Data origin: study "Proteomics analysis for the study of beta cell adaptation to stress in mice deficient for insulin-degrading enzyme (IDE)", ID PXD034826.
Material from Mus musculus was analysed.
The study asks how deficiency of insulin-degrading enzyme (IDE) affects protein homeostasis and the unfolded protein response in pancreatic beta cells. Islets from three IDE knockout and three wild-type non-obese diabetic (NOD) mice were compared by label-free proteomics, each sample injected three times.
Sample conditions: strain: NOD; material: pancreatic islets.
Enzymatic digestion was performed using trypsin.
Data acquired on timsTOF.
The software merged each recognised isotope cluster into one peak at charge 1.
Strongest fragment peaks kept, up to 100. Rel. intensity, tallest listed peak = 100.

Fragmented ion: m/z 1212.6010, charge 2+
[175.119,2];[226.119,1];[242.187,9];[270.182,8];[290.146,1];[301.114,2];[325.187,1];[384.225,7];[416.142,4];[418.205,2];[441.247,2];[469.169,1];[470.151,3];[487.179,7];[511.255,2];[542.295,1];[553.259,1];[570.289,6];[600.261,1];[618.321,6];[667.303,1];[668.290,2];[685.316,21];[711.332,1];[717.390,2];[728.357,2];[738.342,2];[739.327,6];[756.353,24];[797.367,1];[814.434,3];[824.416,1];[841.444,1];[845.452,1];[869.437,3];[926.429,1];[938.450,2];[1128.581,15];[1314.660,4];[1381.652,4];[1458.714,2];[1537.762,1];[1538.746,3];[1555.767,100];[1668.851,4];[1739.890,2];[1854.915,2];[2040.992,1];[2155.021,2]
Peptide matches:
1. (cam)-IVNGEDAIPGSWPWQVSLQDR (uncertain)
Measured neutral mass: 2423.187 Da
Peak annotations:
- y1, 175.119
- a2, 242.187
- b2, 270.182
- y2, 290.146
- NGE internal, 301.114
- b3, 384.225
- NGED internal, 416.142
- y3, 418.205
- b4, 441.247
- a5, 542.295
- b5-NH3, 553.259
- b5, 570.289
- y5, 618.321
- b6-H2O, 667.303
- b6-NH3, 668.290
- b6, 685.316
- y6, 717.390
- a7, 728.357
- b7-H2O, 738.342
- b7-NH3, 739.327
- b7, 756.353
- a8, 841.444
- y7, 845.452
- b8, 869.437
- y9, 1128.581
- y10, 1314.660
- y12, 1458.714
- y13-H2O, 1537.762
- y13-NH3, 1538.746
- y13, 1555.767
- y14, 1668.851
- y15, 1739.890
- y16, 1854.915
- y18, 2040.992
- y19, 2155.021